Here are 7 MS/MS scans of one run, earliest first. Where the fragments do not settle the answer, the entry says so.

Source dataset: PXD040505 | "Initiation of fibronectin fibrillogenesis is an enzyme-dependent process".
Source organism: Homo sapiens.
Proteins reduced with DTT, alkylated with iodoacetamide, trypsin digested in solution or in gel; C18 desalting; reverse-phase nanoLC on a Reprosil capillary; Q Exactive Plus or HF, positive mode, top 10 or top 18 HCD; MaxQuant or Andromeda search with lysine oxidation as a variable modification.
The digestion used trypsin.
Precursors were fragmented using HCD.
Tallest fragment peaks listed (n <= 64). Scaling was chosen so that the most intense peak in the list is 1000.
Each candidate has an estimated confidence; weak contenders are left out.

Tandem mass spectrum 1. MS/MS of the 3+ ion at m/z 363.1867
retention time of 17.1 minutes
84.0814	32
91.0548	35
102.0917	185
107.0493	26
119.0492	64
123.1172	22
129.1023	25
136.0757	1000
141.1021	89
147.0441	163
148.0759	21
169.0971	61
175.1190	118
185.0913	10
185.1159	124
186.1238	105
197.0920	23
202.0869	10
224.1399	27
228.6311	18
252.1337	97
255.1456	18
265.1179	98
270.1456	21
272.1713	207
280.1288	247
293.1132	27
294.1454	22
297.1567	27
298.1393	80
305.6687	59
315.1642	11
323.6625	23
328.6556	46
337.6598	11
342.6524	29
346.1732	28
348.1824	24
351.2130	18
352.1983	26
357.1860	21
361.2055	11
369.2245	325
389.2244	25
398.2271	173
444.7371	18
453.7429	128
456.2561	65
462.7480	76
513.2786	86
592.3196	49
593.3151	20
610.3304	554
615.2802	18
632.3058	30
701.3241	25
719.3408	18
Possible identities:
- YEK[Carbamidomethyl]PGSPPR, likely, 75%
Annotation:
- 136.0757: imm(Y)
- 175.1190: y1+
- 185.0913: SP internal
- 185.1159: y3++
- 228.6311: y4++
- 255.1456: y2-NH3+
- 265.1179: a2+
- 272.1713: y2+
- 293.1132: b2+
- 297.1567: y6-NH3++
- 305.6687: y6++
- 315.1642: EK[Carbamidomethyl] internal
- 351.2130: y3-H2O+
- 352.1983: y3-NH3+
- 357.1860: precursor-H2O+++
- 369.2245: y3+
- 389.2244: y7-H2O++
- 398.2271: y7++
- 453.7429: y8-H2O++
- 456.2561: y4+
- 462.7480: y8++
- 513.2786: y5+
- 592.3196: y6-H2O+
- 610.3304: y6+
- 615.2802: b5-NH3+
- 632.3058: b5+
- 701.3241: b6-H2O+
- 719.3408: b6+

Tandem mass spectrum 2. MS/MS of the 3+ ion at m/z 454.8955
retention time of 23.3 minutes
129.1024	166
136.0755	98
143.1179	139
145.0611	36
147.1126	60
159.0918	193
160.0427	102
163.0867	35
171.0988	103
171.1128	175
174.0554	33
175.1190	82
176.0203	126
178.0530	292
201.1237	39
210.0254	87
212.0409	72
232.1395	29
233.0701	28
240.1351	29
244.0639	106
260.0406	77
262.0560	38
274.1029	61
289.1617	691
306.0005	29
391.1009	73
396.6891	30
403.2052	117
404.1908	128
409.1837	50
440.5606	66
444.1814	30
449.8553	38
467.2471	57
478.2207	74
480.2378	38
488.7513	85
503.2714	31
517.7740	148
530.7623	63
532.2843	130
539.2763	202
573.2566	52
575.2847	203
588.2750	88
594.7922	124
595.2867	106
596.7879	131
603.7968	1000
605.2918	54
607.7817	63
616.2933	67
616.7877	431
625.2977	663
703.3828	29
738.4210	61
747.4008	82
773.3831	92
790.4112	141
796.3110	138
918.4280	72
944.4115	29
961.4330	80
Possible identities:
- IGDTWSK[Carbamyl]KDNR, possible, 60%
- IGDTWSKK[Carbamyl]DNR, unlikely, 30%
Localization is not certain.
Taxon: Homo sapiens
Annotation for the first candidate:
- 143.1179: a2+
- 159.0918: imm(W)
- 171.1128: b2+
- 175.1190: y1+
- 274.1029: GDT internal
- 289.1617: y2+
- 404.1908: y3+
- 480.2378: y7-NH3++
- 488.7513: y7++
- 530.7623: y8-NH3++
- 532.2843: y4+
- 539.2763: y8++
- 588.2750: y9-NH3++
- 594.7922: b10++
- 596.7879: y9++
- 616.2933: y10-H2O++
- 616.7877: y10-NH3++
- 625.2977: y10++
- 703.3828: y5+
- 773.3831: y6-NH3+
- 790.4112: y6+

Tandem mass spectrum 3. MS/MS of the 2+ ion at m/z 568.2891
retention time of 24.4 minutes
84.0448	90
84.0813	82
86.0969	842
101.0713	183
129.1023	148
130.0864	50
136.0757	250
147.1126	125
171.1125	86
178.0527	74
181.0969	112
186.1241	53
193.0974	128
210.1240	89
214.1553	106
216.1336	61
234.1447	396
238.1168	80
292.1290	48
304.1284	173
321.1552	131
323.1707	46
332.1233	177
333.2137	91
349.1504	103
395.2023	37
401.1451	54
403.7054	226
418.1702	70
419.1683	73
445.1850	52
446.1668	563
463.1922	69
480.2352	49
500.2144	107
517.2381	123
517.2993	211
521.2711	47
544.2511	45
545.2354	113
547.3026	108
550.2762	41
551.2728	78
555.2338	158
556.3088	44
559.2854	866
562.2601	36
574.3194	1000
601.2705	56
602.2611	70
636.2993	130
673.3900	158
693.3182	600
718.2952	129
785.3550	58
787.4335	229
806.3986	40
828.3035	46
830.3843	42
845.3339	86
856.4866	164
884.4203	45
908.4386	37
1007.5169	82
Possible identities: unknown

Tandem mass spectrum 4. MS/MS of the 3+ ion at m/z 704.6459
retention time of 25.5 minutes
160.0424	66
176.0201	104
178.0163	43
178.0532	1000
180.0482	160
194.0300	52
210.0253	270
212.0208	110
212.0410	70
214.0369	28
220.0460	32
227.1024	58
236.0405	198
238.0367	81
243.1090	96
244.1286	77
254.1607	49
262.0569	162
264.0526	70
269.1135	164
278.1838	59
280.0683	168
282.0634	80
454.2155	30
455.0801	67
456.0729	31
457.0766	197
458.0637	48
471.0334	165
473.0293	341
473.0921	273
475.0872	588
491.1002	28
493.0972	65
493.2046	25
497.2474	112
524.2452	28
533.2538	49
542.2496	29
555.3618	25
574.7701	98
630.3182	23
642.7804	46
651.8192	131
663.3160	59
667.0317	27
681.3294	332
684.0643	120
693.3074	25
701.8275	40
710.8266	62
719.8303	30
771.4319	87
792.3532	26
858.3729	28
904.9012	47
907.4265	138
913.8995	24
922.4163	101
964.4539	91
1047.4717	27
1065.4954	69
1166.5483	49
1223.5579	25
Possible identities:
- RPGGEPSPEGTTGQSYNQYS, confident, 99%
Molecular formula: C88H130N26O35; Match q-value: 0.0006; Taxon: Homo sapiens; Cleavage: one end was not made by the enzyme
Annotation:
- 254.1607: b2+
- 269.1135: y2+
- 454.2155: b9++
- 493.2046: y4-H2O+
- 497.2474: b5+
- 524.2452: b11-H2O++
- 533.2538: b11++
- 574.7701: b12-H2O++
- 663.3160: b7-H2O+
- 681.3294: b7+
- 710.8266: b15-H2O++
- 719.8303: b15++
- 792.3532: b16-H2O++
- 858.3729: b17++
- 907.4265: b9+
- 913.8995: b18-NH3++
- 922.4163: b18++
- 964.4539: b10+
- 1047.4717: b11-H2O+
- 1065.4954: b11+
- 1166.5483: b12+
- 1223.5579: b13+

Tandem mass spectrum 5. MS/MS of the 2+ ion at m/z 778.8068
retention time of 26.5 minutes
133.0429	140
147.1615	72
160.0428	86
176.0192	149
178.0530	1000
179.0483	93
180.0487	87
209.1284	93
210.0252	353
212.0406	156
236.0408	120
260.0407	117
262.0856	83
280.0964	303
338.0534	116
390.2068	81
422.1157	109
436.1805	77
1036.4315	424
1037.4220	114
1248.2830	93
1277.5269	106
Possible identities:
- C[Carbamidomethyl]TC[Carbamidomethyl]VGNGRGEWTC[Carbamidomethyl], probable, 85%
Molecular formula: C60H93N21O22S3; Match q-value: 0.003; Taxon: Homo sapiens; Cleavage: one end was not made by the enzyme
Annotation:
- 133.0429: a1+
- 179.0483: y1+
- 262.0856: b2+
- 280.0964: y2+
- 422.1157: b3+
- 1036.4315: y9+
- 1277.5269: b11+

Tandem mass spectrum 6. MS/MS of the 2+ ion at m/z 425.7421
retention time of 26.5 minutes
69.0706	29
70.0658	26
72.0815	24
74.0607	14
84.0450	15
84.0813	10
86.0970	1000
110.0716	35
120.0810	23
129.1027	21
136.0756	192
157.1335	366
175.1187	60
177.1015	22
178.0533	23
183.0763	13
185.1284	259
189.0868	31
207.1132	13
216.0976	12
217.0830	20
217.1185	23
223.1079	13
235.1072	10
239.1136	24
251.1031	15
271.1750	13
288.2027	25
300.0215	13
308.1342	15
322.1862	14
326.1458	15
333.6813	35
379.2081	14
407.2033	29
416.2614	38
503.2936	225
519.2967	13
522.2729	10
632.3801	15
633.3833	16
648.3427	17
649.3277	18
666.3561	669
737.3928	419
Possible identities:
- IAYSQLR, confident, 99%
Molecular formula: C38H63N11O11; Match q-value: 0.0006; Taxon: Homo sapiens; Cleavage: one end was not made by the enzyme
Annotation:
- 84.0450: imm(Q-NH3)
- 86.0970: imm(L/I)
- 136.0756: imm(Y)
- 157.1335: a2+
- 175.1187: y1+
- 185.1284: b2+
- 207.1132: AY-CO internal
- 216.0976: SQ internal
- 223.1079: YS-CO internal
- 235.1072: AY internal
- 251.1031: YS internal
- 271.1750: y2-NH3+
- 288.2027: y2+
- 333.6813: y5++
- 416.2614: y3+
- 503.2936: y4+
- 648.3427: y5-H2O+
- 649.3277: y5-NH3+
- 666.3561: y5+
- 737.3928: y6+

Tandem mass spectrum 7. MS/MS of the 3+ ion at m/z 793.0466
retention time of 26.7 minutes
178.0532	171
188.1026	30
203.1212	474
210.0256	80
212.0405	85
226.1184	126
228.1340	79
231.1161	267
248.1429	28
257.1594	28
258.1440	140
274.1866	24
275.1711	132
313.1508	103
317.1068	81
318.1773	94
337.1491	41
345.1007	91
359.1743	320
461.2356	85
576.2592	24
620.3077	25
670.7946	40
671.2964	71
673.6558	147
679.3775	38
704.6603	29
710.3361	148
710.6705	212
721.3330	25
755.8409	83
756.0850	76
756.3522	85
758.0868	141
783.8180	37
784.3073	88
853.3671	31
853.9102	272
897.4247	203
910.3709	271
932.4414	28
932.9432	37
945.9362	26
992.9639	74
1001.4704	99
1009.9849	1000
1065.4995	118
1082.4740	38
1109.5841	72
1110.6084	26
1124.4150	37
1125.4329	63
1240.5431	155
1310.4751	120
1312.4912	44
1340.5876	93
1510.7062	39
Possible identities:
- MVQPQSPVAVSQSKPGC[Carbamidomethyl]YDNGK, probable, 90%
Molecular formula: C100H161N29O34S2; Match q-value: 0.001; Taxon: Homo sapiens; Cleavage: one end was not made by the enzyme
Annotation:
- 203.1212: a2+
- 226.1184: QP internal
- 228.1340: VQ internal
- 231.1161: b2+
- 258.1440: AVS internal
- 313.1508: PQS internal
- 318.1773: y3+
- 359.1743: b3+
- 670.7946: y12++
- 673.6558: y19+++
- 755.8409: y14++
- 853.9102: y16++
- 897.4247: y17++
- 910.3709: y8+
- 1001.4704: y19-NH3++
- 1009.9849: y19++
- 1065.4995: y20-NH3++
- 1340.5876: y12+
- 1510.7062: y14+